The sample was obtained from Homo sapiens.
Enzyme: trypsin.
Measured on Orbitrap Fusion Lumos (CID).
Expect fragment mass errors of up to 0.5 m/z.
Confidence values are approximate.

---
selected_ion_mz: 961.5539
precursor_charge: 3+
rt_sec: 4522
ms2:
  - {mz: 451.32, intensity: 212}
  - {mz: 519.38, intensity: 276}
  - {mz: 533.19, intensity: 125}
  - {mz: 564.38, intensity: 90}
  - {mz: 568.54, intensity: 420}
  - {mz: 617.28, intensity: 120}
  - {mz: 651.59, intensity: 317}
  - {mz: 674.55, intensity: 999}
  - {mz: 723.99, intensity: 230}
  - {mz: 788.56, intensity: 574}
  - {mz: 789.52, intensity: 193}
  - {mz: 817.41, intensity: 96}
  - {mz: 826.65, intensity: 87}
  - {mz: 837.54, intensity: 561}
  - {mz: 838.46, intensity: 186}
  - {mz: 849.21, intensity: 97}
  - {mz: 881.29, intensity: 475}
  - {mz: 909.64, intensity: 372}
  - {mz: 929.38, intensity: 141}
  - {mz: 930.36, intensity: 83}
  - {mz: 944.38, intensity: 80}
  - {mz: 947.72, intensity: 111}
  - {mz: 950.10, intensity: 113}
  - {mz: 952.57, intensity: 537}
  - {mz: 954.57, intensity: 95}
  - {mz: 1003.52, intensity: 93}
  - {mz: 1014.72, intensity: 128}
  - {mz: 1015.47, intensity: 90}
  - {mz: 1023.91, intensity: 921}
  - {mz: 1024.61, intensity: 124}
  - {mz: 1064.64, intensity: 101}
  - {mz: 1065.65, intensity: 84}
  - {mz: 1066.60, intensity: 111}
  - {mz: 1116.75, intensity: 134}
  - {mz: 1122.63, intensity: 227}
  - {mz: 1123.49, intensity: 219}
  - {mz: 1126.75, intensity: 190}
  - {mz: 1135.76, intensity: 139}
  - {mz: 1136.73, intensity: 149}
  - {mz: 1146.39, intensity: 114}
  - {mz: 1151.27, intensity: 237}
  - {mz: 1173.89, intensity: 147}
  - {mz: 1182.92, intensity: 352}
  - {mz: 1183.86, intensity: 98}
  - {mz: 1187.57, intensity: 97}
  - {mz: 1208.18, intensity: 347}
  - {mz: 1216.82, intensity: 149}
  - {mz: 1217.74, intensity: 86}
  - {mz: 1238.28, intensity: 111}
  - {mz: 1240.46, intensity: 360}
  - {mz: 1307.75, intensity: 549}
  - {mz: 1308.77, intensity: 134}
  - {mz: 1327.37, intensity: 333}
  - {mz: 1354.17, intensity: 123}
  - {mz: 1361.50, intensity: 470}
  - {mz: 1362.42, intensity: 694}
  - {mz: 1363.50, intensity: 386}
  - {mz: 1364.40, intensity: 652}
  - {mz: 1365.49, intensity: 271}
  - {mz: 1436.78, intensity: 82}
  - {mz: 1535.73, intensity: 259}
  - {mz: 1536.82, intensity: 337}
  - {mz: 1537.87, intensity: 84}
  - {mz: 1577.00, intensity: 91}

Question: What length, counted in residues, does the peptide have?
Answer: Length: 18 residues.

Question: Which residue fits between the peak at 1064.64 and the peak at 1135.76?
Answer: For a gap of 71.12, the match is alanine (A), with residue mass 71.04.

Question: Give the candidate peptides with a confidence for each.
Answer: [TMTpro]-VDIK[TMTpro]APDVEGQGLDWSLK[TMTpro]
Conf.: almost certain
Close rivals: none

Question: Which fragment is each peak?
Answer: y1+ = 451.32; y2+ = 564.38; y3+ = 651.59; y4+ = 837.54; y5+ = 952.57; y6+ = 1065.65; y7+ = 1122.63; y9+ = 1307.75; y10+ = 1436.78; y11+ = 1535.73; y16++ = 1182.92; y17++ = 1240.46; b2+ = 519.38; b4+ = 1064.64; b5+ = 1135.76; b5++ = 568.54; b7++ = 674.55; b8++ = 723.99; b9++ = 788.56; b11++ = 881.29; b12++ = 909.64; b14++ = 1023.91; b15++ = 1116.75; b17++ = 1216.82; y16-H2O++ = 1173.89; b14-H2O++ = 1014.72; b16-H2O++ = 1151.27; y4+ isotope = 838.46; y9+ isotope = 1308.77

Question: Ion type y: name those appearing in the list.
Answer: y1, y2, y3, y4, y5, y6, y7, y9, y10, y11, y16 and y17.

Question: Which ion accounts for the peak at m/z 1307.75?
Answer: mz=1307.75; ion=y9+; description=the last 9 residues (GQGLDWSLK), charge 1+

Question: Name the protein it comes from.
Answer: Neuroblast differentiation-associated protein AHNAK (AHNAK, Q09666), residues 1108 to 1125.

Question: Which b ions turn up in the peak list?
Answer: b2, b4, b5, b7, b8, b9, b11, b12, b14, b15 and b17.